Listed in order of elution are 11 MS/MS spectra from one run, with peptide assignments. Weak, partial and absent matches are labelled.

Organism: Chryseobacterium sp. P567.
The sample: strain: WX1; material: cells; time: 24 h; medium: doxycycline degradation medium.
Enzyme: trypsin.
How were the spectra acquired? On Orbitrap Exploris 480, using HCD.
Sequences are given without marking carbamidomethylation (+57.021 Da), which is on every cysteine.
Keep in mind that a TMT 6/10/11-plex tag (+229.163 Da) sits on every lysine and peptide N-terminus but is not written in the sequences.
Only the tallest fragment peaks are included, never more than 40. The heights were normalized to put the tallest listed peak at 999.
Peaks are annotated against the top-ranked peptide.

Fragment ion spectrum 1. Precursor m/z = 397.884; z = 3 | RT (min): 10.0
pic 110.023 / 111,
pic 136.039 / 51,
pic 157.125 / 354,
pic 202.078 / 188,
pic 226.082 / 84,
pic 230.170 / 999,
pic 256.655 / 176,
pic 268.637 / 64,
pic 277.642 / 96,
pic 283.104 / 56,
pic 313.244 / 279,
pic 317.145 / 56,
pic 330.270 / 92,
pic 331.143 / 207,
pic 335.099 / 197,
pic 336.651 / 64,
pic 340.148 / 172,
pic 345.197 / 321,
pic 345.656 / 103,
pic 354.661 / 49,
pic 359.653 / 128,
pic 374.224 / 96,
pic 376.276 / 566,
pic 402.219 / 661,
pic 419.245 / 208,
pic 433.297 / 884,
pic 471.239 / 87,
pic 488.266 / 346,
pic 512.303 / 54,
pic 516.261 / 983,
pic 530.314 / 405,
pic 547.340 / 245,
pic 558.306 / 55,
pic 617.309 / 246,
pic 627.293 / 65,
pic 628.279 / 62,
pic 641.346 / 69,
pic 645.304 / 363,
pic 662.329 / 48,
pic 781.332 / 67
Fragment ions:
  376.276 y1+ +K
  433.297 y2+ +G
  547.340 y3+ +N
  345.197 b1+ +D
  402.219 b2+ +G
  516.261 b3+ +N
  645.304 b4+ +E
  530.314 y3-NH3+
  627.293 b4-H2O+
  628.279 b4-NH3+
  374.224 a2+
  488.266 a3+
  617.309 a4+
  230.170 tag ion
Interpretation: DGNENGK, probability 99%
Mods: only the fixed ones

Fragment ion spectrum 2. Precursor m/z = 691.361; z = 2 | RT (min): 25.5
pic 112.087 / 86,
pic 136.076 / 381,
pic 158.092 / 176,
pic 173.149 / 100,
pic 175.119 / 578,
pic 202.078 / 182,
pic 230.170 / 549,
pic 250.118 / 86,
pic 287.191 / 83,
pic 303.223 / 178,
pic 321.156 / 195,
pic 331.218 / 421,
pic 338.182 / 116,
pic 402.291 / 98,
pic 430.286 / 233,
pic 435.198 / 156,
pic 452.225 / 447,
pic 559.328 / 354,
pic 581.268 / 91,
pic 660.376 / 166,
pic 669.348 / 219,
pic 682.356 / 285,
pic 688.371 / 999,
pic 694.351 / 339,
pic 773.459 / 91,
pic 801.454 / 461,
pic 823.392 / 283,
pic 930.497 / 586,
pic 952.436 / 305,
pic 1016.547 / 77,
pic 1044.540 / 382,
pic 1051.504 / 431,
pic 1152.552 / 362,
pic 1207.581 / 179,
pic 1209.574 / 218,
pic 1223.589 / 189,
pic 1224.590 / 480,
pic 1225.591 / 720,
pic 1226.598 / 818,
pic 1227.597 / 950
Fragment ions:
  175.119 y1+ +R
  338.182 y2+ +Y
  452.225 y3+ +N
  581.268 y4+ +E
  694.351 y5+ +I
  823.392 y6+ +E
  952.436 y7+ +E
  1051.504 y8+ +V
  331.218 b1+ +T
  430.286 b2+ +V
  559.328 b3+ +E
  688.371 b4+ +E
  801.454 b5+ +I
  930.497 b6+ +E
  1044.540 b7+ +N
  158.092 y1-NH3+
  321.156 y2-NH3+
  435.198 y3-NH3+
  303.223 a1+
  402.291 a2+
  660.376 a4+
  773.459 a5+
  1016.547 a7+
  682.356 precursor-H2O++
  112.087 immonium R-NH3
  136.076 immonium Y
  230.170 tag ion
Interpretation: TVEEIENYR, probability 99%
Mods: only the fixed ones

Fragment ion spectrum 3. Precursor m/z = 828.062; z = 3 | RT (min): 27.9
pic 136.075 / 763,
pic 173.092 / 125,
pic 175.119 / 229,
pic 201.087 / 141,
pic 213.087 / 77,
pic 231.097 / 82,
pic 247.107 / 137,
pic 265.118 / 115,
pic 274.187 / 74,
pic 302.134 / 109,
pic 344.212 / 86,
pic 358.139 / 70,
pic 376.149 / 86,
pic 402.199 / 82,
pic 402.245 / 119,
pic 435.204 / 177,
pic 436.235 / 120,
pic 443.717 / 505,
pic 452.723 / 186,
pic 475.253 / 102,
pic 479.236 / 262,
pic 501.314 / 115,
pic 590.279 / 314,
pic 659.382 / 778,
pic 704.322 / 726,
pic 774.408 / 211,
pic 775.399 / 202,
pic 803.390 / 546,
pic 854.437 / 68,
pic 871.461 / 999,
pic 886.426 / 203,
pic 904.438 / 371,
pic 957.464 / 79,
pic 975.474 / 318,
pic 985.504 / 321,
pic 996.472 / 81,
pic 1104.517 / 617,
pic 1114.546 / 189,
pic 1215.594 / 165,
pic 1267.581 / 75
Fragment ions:
  175.119 y1+ +R
  274.187 y2+ +V
  402.245 y3+ +Q
  501.314 y4+ +V
  659.382 y6+ +GT
  774.408 y7+ +D
  871.461 y8+ +P
  436.235 y8++
  985.504 y9+ +N
  1114.546 y10+ +E
  1215.594 y11+ +T
  344.212 b1+ +N
  475.253 b2+ +M
  590.279 b3+ +D
  704.322 b4+ +N
  803.390 b5+ +V
  904.438 b6+ +T
  975.474 b7+ +A
  1104.517 b8+ +E
  1267.581 b9+ +Y
  854.437 y8-NH3+
  886.426 b6-H2O+
  957.464 b7-H2O+
  775.399 a5+
  173.092 internal-TA
  201.087 internal-AE
  213.087 internal-PD
  231.097 internal-TE
  247.107 internal-YT-H2O
  265.118 internal-YT
  302.134 internal-TAE
  136.075 immonium Y
Interpretation: NMDNVTAEYTENPDGTVQVR, probability 99%
Mods: only the fixed ones

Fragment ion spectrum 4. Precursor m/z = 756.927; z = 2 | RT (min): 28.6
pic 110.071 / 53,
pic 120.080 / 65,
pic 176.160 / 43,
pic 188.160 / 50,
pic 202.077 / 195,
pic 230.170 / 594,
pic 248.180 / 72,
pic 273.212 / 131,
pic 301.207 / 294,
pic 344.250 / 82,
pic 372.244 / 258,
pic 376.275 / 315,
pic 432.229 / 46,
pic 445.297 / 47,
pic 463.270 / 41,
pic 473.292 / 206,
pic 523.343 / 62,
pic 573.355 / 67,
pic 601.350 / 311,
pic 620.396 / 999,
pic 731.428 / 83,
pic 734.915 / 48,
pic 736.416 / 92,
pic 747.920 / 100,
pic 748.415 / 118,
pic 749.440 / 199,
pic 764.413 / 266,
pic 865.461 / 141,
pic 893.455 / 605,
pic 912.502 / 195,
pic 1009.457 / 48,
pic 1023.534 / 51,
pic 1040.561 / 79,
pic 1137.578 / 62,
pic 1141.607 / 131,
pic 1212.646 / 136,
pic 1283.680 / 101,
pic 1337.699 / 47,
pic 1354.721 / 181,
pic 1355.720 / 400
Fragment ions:
  376.275 y1+ +K
  523.343 y2+ +F
  620.396 y3+ +P
  749.440 y4+ +E
  912.502 y5+ +Y
  1040.561 y6+ +Q
  1141.607 y7+ +T
  1212.646 y8+ +A
  301.207 b1+ +A
  372.244 b2+ +A
  473.292 b3+ +T
  601.350 b4+ +Q
  764.413 b5+ +Y
  893.455 b6+ +E
  1137.578 b8+ +PF
  731.428 y4-H2O+
  1023.534 y6-NH3+
  273.212 a1+
  344.250 a2+
  445.297 a3+
  573.355 a4+
  736.416 a5+
  865.461 a6+
  747.920 precursor-H2O++
  748.415 precursor-NH3++
  120.080 immonium F
  230.170 tag ion
Interpretation: AATQYEPFK, probability 99%
Mods: only the fixed ones

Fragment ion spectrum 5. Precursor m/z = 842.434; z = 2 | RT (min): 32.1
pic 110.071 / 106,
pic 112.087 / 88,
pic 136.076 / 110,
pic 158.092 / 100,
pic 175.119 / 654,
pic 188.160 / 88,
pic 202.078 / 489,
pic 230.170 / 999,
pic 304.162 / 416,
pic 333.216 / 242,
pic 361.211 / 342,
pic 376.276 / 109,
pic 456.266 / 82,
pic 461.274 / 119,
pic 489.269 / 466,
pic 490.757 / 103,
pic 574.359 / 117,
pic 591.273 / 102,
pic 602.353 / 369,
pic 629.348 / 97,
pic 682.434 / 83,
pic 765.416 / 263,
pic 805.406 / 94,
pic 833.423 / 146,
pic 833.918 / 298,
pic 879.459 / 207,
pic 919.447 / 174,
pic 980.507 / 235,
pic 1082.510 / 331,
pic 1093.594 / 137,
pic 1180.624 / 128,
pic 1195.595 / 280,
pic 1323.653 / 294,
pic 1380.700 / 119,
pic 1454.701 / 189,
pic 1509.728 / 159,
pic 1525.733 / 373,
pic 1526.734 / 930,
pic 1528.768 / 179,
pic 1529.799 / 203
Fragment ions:
  175.119 y1+ +R
  304.162 y2+ +E
  591.273 y5+ +SAE
  805.406 y7+ +TL
  919.447 y8+ +N
  1082.510 y9+ +Y
  1195.595 y10+ +L
  1323.653 y11+ +Q
  361.211 b1+ +M
  489.269 b2+ +Q
  602.353 b3+ +L
  765.416 b4+ +Y
  879.459 b5+ +N
  980.507 b6+ +T
  1093.594 b7+ +L
  1180.624 b8+ +S
  1380.700 b10+ +AE
  158.092 y1-NH3+
  333.216 a1+
  461.274 a2+
  574.359 a3+
  833.423 precursor-H2O++
  833.918 precursor-NH3++
  112.087 immonium R-NH3
  136.076 immonium Y
  230.170 tag ion
Interpretation: MQLYNTLSAEER, probability 99%
Mods: only the fixed ones

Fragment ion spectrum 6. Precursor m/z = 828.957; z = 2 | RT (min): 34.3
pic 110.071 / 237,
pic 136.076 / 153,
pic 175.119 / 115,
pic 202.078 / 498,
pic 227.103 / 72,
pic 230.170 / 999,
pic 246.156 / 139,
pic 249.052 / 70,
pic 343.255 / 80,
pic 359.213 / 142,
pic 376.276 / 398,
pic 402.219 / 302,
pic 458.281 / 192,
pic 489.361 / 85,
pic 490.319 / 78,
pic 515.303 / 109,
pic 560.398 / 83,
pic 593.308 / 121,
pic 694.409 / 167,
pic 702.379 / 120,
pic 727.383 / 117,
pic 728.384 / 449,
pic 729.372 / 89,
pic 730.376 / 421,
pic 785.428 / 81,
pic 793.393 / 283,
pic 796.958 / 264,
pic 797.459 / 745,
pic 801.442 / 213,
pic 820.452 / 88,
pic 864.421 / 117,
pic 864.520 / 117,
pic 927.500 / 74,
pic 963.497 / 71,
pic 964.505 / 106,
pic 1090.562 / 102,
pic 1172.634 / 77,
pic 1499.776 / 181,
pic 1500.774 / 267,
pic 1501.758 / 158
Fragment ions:
  376.276 y1+ +K
  490.319 y2+ +N
  694.409 y4+ +GF
  864.520 y6+ +AV
  402.219 b2+ +GD
  515.303 b3+ +I
  793.393 b5+ +YD
  963.497 b7+ +AV
  136.076 immonium Y
  230.170 tag ion
Interpretation: GDIYDAVGFNK, probability 99%
Mods: only the fixed ones

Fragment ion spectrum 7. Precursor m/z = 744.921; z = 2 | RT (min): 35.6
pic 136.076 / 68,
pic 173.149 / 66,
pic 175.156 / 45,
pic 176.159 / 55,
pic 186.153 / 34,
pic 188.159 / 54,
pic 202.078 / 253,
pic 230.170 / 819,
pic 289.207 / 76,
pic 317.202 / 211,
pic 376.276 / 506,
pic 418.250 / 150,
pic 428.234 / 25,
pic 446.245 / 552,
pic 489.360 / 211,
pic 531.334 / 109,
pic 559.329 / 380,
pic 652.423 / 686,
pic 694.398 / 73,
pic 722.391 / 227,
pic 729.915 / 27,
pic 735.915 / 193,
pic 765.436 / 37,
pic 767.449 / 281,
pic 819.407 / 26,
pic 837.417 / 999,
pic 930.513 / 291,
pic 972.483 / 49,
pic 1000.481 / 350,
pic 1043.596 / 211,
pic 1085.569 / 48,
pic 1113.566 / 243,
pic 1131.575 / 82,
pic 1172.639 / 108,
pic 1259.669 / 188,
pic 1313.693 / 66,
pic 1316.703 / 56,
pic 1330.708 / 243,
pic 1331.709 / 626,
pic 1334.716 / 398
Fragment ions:
  376.276 y1+ +K
  489.360 y2+ +L
  652.423 y3+ +Y
  767.449 y4+ +D
  930.513 y5+ +Y
  1043.596 y6+ +L
  1172.639 y7+ +E
  317.202 b1+ +S
  446.245 b2+ +E
  559.329 b3+ +L
  722.391 b4+ +Y
  837.417 b5+ +D
  1000.481 b6+ +Y
  1113.566 b7+ +L
  428.234 b2-H2O+
  819.407 b5-H2O+
  289.207 a1+
  418.250 a2+
  531.334 a3+
  694.398 a4+
  972.483 a6+
  1085.569 a7+
  735.915 precursor-H2O++
  136.076 immonium Y
  230.170 tag ion
Interpretation: SELYDYLK, probability 99%
Mods: only the fixed ones

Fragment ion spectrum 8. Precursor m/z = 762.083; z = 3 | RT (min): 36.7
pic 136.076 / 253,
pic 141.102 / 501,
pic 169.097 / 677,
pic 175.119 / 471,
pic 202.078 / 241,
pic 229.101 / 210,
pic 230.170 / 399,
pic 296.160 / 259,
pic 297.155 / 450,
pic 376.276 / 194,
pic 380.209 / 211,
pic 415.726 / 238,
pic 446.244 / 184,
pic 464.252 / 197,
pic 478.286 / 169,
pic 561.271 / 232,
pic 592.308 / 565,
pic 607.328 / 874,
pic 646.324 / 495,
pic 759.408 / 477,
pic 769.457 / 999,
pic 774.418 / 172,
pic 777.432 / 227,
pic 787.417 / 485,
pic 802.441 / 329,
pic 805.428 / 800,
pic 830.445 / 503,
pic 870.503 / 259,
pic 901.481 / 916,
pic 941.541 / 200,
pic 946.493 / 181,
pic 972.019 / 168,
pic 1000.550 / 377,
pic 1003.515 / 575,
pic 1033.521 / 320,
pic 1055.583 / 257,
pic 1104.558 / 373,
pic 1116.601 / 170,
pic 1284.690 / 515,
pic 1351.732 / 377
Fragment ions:
  175.119 y1+ +R
  592.308 y6+
  802.441 y8+ +PL
  946.493 y10+ +GS
  1003.515 y11+ +G
  1116.601 y12+ +L
  1284.690 y14+ +PA
  446.244 b2+ +TD
  646.324 b4+ +AE
  759.408 b5+ +L
  830.445 b6+ +A
  901.481 b7+ +A
  1000.550 b8+ +V
  230.170 tag ion
Interpretation: TDAELAAVPALGGSPLTATGSR, probability 99%
Mods: only the fixed ones

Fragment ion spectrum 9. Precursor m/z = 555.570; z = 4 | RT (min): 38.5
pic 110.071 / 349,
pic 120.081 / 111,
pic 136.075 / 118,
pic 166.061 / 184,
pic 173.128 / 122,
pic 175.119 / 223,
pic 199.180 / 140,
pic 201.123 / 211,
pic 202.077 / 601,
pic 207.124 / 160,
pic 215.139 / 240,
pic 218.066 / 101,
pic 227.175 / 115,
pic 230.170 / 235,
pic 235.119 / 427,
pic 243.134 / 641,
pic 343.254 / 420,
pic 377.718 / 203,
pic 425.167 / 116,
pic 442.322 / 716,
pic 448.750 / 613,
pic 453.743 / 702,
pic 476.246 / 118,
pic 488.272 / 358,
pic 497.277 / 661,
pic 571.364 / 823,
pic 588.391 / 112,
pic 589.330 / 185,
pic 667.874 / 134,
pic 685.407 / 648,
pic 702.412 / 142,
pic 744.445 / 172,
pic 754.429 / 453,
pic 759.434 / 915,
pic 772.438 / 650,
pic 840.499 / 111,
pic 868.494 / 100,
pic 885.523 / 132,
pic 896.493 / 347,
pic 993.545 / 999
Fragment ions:
  175.119 y1+ +R
  476.246 y4+ +ETA
  589.330 y5+ +I
  702.412 y6+ +L
  759.434 y7+ +G
  896.493 y8+ +H
  448.750 y8++
  993.545 y9+ +P
  497.277 y9++
  667.874 y12++ +IEV
  343.254 b1+ +L
  442.322 b2+ +V
  571.364 b3+ +E
  685.407 b4+ +N
  772.438 b5+ +S
  885.523 b6+ +L
  488.272 y9-H2O++
  754.429 b5-H2O+
  868.494 b6-NH3+
  744.445 a5+
  173.128 internal-SL-CO
  199.180 internal-LI-CO
  201.123 internal-SL
  207.124 internal-PH-CO
  215.139 internal-IE-CO
  227.175 internal-LI
  235.119 internal-PH
  243.134 internal-IE
  110.071 immonium H
  230.170 tag ion
Interpretation: LVENSLIEVPHGLIETAR, probability 80%; LVENSLLEVPHGLIETAR, probability 15%

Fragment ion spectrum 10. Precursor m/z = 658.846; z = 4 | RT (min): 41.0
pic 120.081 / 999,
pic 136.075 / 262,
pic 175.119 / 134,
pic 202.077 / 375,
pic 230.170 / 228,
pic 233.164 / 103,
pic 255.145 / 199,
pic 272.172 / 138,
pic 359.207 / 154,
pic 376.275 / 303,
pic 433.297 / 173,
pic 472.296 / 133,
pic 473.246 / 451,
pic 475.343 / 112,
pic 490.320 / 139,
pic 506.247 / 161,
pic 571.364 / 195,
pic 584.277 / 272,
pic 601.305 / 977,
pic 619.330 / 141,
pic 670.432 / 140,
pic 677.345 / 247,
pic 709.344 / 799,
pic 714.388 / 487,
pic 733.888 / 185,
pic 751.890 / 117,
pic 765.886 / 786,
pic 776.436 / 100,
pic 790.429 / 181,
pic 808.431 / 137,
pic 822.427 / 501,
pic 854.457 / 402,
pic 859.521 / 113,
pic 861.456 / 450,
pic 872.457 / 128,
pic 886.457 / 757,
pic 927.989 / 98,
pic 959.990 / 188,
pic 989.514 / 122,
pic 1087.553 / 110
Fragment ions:
  175.119 y1+ +R
  272.172 y2+ +P
  473.246 y4+ +NS
  601.305 y5+ +Q
  714.388 y6+ +I
  861.456 y7+ +F
  989.514 y8+ +Q
  808.431 y13++
  506.247 b2+ +EM[+15.9949]
  619.330 b3+ +L
  709.344 b10++
  765.886 b11++ +I
  822.427 b12++ +L
  886.457 b13++ +Q
  959.990 b14++ +F
  255.145 y2-NH3+
  584.277 y5-NH3+
  120.081 immonium F
  230.170 tag ion
Interpretation: EM[+15.9949]LPTAERDEILQFIQNSPR, probability 99%
Mods: oxidation on M2

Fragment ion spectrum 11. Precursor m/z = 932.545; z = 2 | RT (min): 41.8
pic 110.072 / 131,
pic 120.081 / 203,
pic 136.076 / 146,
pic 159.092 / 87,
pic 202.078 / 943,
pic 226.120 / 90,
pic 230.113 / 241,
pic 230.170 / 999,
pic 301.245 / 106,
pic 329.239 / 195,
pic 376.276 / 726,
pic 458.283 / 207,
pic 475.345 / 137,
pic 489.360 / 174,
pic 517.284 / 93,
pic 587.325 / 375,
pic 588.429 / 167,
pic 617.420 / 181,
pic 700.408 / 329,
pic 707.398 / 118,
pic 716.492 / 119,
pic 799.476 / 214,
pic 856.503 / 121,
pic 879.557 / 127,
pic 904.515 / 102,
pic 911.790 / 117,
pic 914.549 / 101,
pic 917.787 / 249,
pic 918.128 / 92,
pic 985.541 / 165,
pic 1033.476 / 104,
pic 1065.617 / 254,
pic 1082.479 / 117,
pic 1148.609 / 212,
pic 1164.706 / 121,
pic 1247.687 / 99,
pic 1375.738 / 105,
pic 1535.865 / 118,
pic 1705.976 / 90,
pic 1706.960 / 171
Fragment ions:
  376.276 y1+ +K
  489.360 y2+ +L
  617.420 y3+ +Q
  716.492 y4+ +V
  879.557 y5+ +Y
  1065.617 y7+ +GE
  1535.865 y11+
  329.239 b1+ +V
  458.283 b2+ +E
  587.325 b3+ +E
  700.408 b4+ +I
  799.476 b5+ +V
  856.503 b6+ +G
  985.541 b7+ +E
  1148.609 b8+ +Y
  1247.687 b9+ +V
  1375.738 b10+ +Q
  301.245 a1+
  136.076 immonium Y
  230.170 tag ion
Interpretation: VEEIVGEYVQLK, probability 99%
Mods: only the fixed ones